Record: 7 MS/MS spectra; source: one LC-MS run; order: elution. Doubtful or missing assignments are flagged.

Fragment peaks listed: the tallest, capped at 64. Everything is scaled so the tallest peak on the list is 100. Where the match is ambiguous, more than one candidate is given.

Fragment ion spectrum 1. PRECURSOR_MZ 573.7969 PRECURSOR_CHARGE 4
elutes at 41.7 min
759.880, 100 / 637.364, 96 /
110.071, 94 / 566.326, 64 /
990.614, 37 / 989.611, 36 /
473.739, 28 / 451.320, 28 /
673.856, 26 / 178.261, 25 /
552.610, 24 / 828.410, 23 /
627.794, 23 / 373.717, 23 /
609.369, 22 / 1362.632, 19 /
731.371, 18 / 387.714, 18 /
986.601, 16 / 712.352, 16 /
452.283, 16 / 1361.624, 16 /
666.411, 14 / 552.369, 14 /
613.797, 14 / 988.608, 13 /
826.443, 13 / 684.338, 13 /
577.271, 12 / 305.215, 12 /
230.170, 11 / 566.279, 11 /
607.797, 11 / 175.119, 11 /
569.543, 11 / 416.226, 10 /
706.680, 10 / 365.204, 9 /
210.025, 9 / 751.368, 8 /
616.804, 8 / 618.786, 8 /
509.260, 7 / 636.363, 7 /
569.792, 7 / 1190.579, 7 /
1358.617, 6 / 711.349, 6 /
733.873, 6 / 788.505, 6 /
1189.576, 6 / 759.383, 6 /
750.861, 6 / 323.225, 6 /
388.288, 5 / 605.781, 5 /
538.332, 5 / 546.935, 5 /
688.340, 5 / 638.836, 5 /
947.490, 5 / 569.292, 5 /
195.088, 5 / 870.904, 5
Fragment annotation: no ion series assigned
Likeliest peptide: none found

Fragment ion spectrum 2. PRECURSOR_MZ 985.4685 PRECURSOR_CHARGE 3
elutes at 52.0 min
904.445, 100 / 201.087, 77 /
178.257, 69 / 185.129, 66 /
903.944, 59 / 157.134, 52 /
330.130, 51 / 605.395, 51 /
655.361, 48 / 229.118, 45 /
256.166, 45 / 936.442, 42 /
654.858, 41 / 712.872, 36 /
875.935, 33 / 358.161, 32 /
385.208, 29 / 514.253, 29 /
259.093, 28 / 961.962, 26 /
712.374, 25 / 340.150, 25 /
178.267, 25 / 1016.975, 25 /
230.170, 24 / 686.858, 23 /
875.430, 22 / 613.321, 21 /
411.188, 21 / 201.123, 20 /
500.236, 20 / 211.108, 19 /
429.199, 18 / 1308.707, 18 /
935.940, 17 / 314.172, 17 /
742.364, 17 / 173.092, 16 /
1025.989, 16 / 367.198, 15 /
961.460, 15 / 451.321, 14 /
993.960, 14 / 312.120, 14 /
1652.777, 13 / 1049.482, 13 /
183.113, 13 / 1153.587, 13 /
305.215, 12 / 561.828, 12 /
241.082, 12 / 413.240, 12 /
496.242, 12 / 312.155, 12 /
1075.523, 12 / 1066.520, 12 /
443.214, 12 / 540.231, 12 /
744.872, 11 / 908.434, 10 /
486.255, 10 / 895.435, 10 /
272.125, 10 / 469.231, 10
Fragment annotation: 451.321 -> y1 +K(+304.21) | 605.395 -> y3 +PG | 686.858 -> y9++ | 935.940 -> y14++ | 185.129 -> b2 +AL | 256.166 -> b3 +A | 385.208 -> b4 +E | 514.253 -> b5 +E | 613.321 -> b6 +V | 742.364 -> b7 +E | 1308.707 -> y9-CH4SO | 654.858 -> y9-CH4SO++ | 903.944 -> y14-CH4SO++ | 367.198 -> b4-H2O | 496.242 -> b5-H2O | 157.134 -> a2 | 486.255 -> a5 | 312.120 -> int. AEE-H2O | 314.172 -> int. LAE | 330.130 -> int. AEE | 340.150 -> int. EEV-H2O | 358.161 -> int. EEV | 429.199 -> int. AEEV | 443.214 -> int. LAEE | 305.215 -> intact tag | 655.361 -> y9-CH4SO++ M+1 | 904.445 -> y14-CH4SO++ M+1
Likeliest peptide: ALAEEVEVQDGPNDDGEM(+15.99)FMRPGK(+304.21)
Certainty: about even, 55%
Could also be: ALAEEVEVQDGPNDDGEMFM(+15.99)RPGK(+304.21) - less likely, 35%
Positional isomers that this scan does not fully resolve.
Protein match: Cytochrome c1, heme protein, mitochondrial (Cyc1, Q9D0M3) | Protein positions: 147-170

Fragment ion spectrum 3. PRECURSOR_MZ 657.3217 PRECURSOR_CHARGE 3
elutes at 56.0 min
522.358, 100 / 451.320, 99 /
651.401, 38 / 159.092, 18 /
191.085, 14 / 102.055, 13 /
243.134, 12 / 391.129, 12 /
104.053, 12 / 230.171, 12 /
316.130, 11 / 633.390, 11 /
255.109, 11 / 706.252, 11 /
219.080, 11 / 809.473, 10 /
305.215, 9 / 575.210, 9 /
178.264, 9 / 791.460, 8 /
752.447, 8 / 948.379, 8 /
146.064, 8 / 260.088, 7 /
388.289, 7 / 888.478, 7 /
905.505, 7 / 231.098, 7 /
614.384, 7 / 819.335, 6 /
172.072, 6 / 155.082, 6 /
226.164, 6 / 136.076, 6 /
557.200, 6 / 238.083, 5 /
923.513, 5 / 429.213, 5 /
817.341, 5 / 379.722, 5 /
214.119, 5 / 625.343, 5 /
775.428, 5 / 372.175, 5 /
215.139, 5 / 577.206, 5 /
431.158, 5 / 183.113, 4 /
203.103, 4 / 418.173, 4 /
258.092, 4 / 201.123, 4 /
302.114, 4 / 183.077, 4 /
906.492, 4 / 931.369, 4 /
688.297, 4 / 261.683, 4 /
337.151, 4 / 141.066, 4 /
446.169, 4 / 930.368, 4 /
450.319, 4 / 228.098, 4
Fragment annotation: 451.320 -> y1 +K(+304.21) | 226.164 -> y1++ | 522.358 -> y2 +A | 261.683 -> y2++ | 651.401 -> y3 +E | 752.447 -> y4 +T | 809.473 -> y5 +G | 923.513 -> y6 +N | 219.080 -> b2 +MS | 391.129 -> b4 +GD | 577.206 -> b5 +W | 706.252 -> b6 +E | 819.335 -> b7 +L | 948.379 -> b8 +E | 633.390 -> y3-H2O | 791.460 -> y5-H2O | 905.505 -> y6-H2O | 906.492 -> y6-NH3 | 258.092 -> b3-H2O | 930.368 -> b8-H2O | 191.085 -> a2 | 172.072 -> int. NG | 203.103 -> int. TE-CO | 214.119 -> int. VN | 215.139 -> int. EL-CO | 231.098 -> int. TE | 243.134 -> int. EL | 260.088 -> int. SGD | 302.114 -> int. DW | 316.130 -> int. WE | 372.175 -> int. ELE | 429.213 -> int. WEL | 431.158 -> int. DWE | 446.169 -> int. SGDW | 102.055 -> imm E | 104.053 -> imm M | 159.092 -> imm W | 305.215 -> intact tag | 931.369 -> b8-H2O M+1
Likeliest peptide: MSGDWELEVNGTEAK(+304.21)
Certainty: almost certain, 99%
PTMs: a TMTpro tag on K15 | Chemical formula: C78[13C]7H133N19[15N]2O30S | Calculated monoisotopic mass: 1968.9423 Da | Protein match: Complement component 1 Q subcomponent-binding protein, mitochondrial (C1qbp, O35658) | Protein positions: 102-116

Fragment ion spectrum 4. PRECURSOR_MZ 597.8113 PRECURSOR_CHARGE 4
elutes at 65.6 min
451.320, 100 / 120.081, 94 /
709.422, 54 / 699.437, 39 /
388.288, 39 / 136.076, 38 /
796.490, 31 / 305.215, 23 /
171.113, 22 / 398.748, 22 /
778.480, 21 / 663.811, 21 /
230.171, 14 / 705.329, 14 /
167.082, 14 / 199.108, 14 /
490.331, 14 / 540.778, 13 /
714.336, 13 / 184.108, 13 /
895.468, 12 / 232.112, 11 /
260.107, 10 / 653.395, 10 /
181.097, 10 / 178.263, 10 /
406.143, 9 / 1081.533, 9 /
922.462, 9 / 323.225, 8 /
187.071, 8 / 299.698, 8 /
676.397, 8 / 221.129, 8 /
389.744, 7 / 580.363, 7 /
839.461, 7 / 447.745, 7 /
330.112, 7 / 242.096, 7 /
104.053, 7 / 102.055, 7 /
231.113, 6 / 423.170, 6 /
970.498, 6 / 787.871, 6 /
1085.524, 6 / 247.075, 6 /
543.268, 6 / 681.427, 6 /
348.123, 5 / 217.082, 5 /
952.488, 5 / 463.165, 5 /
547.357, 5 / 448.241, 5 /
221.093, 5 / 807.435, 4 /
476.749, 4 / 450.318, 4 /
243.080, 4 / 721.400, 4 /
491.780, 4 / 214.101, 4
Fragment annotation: 451.320 -> y1 +K(+304.21) | 299.698 -> y2++ +F | 699.437 -> y3 +T | 796.490 -> y4 +P | 398.748 -> y4++ | 260.107 -> b2 +QM | 423.170 -> b3 +Y | 681.427 -> y3-H2O | 778.480 -> y4-H2O | 389.744 -> y4-H2O++ | 242.096 -> b2-H2O | 243.080 -> b2-NH3 | 406.143 -> b3-NH3 | 463.165 -> b4-NH3 | 895.468 -> b5-NH3 | 447.745 -> b5-H2O++ | 448.241 -> b5-NH3++ | 952.488 -> b6-NH3 | 476.749 -> b6-NH3++ | 1081.533 -> b7-NH3 | 540.778 -> b7-H2O++ | 663.811 -> b9-H2O++ | 714.336 -> b10-H2O++ | 787.871 -> b11-H2O++ | 232.112 -> a2 | 171.113 -> int. PT-CO | 181.097 -> int. PT-H2O | 187.071 -> int. GE | 199.108 -> int. PT | 217.082 -> int. DT | 221.093 -> int. YG | 247.075 -> int. MD | 330.112 -> int. MDT-H2O | 348.123 -> int. MDT | 490.331 -> int. GK(+304.21) | 547.357 -> int. GK(+304.21)G | 653.395 -> int. YGK(+304.21) | 676.397 -> int. GK(+304.21)GE | 102.055 -> imm E | 104.053 -> imm M | 120.081 -> imm F | 136.076 -> imm Y | 305.215 -> intact tag
Likeliest peptide: QMYGK(+304.21)GEMDTFPTFK(+304.21)
Certainty: highly likely, 90%
PTMs: a TMTpro tag on K5 and a TMTpro tag on K15 | Chemical formula: C96[13C]14H168N20[15N]4O30S2 | Calculated monoisotopic mass: 2387.2151 Da | Protein match: ATP synthase peripheral stalk subunit F6, mitochondrial (Atp5pf, P97450) | Protein positions: 80-94

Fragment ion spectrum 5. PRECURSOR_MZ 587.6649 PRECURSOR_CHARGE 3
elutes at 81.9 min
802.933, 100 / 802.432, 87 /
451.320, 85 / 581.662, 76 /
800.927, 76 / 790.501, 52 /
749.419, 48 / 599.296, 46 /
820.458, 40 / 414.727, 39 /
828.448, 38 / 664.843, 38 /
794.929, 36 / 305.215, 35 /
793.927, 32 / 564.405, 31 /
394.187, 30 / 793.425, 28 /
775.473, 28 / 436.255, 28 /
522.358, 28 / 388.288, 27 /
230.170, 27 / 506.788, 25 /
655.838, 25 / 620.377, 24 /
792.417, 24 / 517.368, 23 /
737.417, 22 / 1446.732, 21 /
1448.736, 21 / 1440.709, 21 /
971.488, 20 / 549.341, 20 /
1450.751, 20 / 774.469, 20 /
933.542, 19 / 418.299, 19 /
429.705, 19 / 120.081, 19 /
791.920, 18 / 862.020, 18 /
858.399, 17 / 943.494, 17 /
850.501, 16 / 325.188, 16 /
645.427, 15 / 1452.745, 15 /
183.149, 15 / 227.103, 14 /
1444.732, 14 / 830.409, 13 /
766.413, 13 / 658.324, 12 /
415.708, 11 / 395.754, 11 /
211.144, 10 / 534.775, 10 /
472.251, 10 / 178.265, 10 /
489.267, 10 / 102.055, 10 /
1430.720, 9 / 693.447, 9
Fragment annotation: no ion series assigned
Likeliest peptide: no confident match

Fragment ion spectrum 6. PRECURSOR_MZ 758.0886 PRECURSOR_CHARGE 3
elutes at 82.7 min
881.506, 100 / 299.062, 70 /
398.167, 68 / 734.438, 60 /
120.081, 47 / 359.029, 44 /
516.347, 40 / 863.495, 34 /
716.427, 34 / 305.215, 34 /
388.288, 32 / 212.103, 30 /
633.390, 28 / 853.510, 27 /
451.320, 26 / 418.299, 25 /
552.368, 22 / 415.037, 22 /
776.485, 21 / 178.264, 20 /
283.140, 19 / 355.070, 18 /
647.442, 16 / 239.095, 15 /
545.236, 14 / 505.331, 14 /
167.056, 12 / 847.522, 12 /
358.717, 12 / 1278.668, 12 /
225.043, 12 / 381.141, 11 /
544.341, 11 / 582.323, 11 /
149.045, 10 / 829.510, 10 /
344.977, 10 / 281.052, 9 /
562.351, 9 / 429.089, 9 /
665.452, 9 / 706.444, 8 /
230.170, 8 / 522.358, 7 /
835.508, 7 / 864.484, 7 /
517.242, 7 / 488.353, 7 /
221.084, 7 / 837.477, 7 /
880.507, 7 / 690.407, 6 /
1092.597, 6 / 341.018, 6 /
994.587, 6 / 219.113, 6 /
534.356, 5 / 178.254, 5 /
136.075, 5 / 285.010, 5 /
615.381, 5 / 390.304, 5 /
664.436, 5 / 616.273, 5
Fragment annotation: no ion series assigned
Likeliest peptide: no confident match

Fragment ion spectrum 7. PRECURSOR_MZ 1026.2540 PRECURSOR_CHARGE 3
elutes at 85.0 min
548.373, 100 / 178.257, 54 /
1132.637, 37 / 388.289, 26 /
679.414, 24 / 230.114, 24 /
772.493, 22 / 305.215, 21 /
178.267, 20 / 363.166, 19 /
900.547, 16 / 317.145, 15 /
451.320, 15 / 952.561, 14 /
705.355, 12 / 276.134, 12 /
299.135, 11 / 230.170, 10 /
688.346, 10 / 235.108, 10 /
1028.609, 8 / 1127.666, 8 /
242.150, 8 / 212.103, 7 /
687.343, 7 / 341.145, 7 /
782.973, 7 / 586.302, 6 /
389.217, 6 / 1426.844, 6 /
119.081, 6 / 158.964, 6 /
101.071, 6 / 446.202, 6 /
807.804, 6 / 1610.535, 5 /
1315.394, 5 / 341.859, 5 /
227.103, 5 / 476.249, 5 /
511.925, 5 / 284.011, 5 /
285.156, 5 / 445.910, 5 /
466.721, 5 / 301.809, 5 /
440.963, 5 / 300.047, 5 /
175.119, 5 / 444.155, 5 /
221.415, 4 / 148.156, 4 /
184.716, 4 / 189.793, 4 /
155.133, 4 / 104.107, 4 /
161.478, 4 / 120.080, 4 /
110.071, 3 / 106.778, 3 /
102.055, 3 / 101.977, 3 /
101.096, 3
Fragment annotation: 451.320 -> y1 +K(+304.21) | 548.373 -> y2 +P | 679.414 -> y3 +M | 1132.637 -> y7 | 782.973 -> y8++ +K(+304.21) | 952.561 -> y11++ +PEL | 230.114 -> b2 +TQ | 317.145 -> b3 +S | 705.355 -> b6 +FQL | 212.103 -> b2-H2O | 299.135 -> b3-H2O | 446.202 -> b4-H2O | 687.343 -> b6-H2O | 227.103 -> int. PE | 235.108 -> int. SF | 242.150 -> int. QL | 276.134 -> int. FQ | 285.156 -> int. VQG | 341.145 -> int. PNE | 363.166 -> int. QSF | 389.217 -> int. FQL | 476.249 -> int. SFQL | 772.493 -> int. PELK(+304.21) | 101.071 -> imm Q | 102.055 -> imm E | 120.080 -> imm F | 305.215 -> intact tag
Likeliest peptide: TQSFQLIVQGAPELK(+304.21)PNEIMPK(+304.21)
Certainty: highly likely, 90%
PTMs: a TMTpro tag on K15 and a TMTpro tag on K22 | Chemical formula: C127[13C]14H232N30[15N]4O39S | Calculated monoisotopic mass: 3075.7288 Da | Protein match: Basal cell adhesion molecule (Bcam, Q9R069) | Protein positions: 431-452

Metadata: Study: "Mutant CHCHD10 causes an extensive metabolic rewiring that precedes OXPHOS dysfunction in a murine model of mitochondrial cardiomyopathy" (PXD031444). Material from Mus musculus was analysed. Protease for the digest: trypsin. The measurements used Orbitrap Fusion Lumos as the mass spectrometer and HCD for fragmentation.